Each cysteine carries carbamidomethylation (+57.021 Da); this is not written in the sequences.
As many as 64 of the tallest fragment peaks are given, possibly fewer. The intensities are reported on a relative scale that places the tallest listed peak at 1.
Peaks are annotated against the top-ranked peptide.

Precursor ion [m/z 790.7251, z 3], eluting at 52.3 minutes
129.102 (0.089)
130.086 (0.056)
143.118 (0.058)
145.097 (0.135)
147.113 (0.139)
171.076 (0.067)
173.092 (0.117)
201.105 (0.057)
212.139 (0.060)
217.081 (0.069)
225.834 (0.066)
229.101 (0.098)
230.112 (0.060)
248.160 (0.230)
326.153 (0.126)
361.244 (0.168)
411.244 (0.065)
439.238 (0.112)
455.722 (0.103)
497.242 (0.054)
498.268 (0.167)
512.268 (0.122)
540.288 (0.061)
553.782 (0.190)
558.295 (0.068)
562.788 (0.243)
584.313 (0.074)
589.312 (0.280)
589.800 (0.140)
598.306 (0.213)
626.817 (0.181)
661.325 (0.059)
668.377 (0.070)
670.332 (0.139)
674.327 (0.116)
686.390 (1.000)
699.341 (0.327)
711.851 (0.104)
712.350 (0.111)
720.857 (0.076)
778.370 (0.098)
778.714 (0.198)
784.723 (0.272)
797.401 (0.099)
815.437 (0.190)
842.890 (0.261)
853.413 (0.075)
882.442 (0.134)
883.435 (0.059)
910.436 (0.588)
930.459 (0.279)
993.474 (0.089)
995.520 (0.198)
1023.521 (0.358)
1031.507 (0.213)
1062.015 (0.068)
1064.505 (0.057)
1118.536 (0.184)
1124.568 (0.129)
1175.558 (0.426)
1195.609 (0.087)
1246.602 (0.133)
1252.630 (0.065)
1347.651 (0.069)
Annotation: 129.102 (y1-H2O); 130.086 (y1-NH3); 143.118 (a2); 145.097 (int TA-CO); 147.113 (y1); 173.092 (int TA); 201.105 (int PM-CO); 217.081 (int TD); 229.101 (int PM); 230.112 (int TAG); 248.160 (y2); 326.153 (int PPM); 361.244 (y3); 439.238 (int PPML); 455.722 (b9++); 512.268 (b10++); 540.288 (int PPMLT); 553.782 (b11-H2O++); 562.788 (b11++); 584.313 (b5); 598.306 (b12++); 626.817 (b13++); 661.325 (b14-H2O++); 668.377 (y6-H2O); 670.332 (b14++); 674.327 (y13++); 686.390 (y6); 699.341 (b6); 711.851 (b15-H2O++); 712.350 (b15-NH3++); 720.857 (b15++); 778.370 (b16++); 784.723 (prec-H2O+++); 815.437 (y7); 842.890 (b17++); 853.413 (b8); 882.442 (a9); 910.436 (b9); 930.459 (y8); 995.520 (a10); 1023.521 (b10); 1031.507 (y9); 1062.015 (b21++); 1118.536 (y10); 1124.568 (b11); 1175.558 (y11); 1195.609 (b12); 1246.602 (y12); 1252.630 (b13); 1347.651 (y13)
Best candidate: LGQERDPGGITAGSTDEPPMLTK (99%)
Mods: none; Chemical formula: C99H164N28O37S; Bond coverage: 15 of 22; Observed mass: 2369.153 Da; Order not shown by the fragments: L1-R5, P7-G8, P18-M20

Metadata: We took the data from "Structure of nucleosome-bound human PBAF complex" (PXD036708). Sampled organism(s): Homo sapiens. Sample conditions: strain: Expi293F; material: purified recombinant PBAF complex bound to acetylated nucleosome; treatment: DSS cross-linking with ADP-BeF3. Digestion enzyme: trypsin. Instrument used: Q Exactive. Fragmentation used: HCD.